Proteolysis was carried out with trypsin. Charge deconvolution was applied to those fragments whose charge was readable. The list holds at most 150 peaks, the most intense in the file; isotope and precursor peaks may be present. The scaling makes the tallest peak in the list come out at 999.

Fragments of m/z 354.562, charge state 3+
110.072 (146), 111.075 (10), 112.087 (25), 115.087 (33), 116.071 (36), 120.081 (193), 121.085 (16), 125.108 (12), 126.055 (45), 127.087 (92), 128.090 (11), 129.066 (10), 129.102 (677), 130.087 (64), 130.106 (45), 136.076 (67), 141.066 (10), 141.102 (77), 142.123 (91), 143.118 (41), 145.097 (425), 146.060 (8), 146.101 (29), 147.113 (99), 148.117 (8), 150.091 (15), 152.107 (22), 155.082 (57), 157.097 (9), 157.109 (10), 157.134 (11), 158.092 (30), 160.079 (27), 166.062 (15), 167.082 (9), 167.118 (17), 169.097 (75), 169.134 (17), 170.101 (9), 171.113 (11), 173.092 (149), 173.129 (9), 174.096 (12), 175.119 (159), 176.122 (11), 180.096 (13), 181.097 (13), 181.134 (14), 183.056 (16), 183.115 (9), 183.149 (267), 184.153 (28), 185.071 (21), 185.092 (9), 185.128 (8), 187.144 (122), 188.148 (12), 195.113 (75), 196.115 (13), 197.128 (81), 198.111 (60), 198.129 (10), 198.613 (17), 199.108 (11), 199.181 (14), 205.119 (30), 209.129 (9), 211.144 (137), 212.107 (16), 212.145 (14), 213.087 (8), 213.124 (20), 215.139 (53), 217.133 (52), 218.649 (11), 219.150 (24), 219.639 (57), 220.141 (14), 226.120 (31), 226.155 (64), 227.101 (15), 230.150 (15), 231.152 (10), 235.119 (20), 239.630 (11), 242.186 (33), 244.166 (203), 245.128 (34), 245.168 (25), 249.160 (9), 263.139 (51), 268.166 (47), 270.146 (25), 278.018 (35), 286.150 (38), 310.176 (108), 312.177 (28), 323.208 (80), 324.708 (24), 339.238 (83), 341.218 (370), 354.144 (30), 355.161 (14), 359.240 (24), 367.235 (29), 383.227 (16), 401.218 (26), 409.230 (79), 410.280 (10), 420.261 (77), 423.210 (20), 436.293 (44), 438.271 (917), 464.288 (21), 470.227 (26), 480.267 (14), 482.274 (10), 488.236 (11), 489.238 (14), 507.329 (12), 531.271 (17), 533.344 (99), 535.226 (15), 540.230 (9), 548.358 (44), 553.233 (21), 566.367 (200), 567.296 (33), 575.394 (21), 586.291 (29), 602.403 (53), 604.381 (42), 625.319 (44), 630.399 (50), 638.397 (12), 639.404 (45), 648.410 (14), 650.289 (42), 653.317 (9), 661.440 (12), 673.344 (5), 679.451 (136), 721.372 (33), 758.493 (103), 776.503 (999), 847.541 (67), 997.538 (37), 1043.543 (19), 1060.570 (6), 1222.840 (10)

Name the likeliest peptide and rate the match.
ITAPLKPPPK
Reliability: high

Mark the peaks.
147.113 y1
244.166 y2
341.218 y3
171.113 y3++
438.271 y4
219.639 y4++
566.367 y5
679.451 y6
776.503 y7
847.541 y8
215.139 b2
383.227 b4
129.102 y1-H2O
130.087 y1-NH3
226.155 y2-H2O
323.208 y3-H2O
420.261 y4-H2O
197.128 b2-H2O
268.166 b3-H2O
187.144 a2
141.102 internal AP-CO
145.097 internal TA-CO
155.082 internal TA-H2O
167.118 internal PP-CO
169.097 internal AP
173.092 internal TA
183.149 internal PL-CO
195.113 internal PP
211.144 internal PL
242.186 internal LK
270.146 internal TAP
339.238 internal PLK
436.293 internal PLKP
533.344 internal PLKPP
630.399 internal PLKPPP
130.106 y1-H2O isotope
146.101 internal TA-CO isotope
148.117 y1 isotope
170.101 internal AP isotope
174.096 internal TA isotope
184.153 internal PL-CO isotope
188.148 a2 isotope
196.115 internal PP isotope
198.129 b2-H2O isotope
212.145 internal PL isotope
220.141 y4++ isotope
245.168 y2 isotope

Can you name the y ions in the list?
y1, y2, y3, y4, y5, y6, y7 and y8.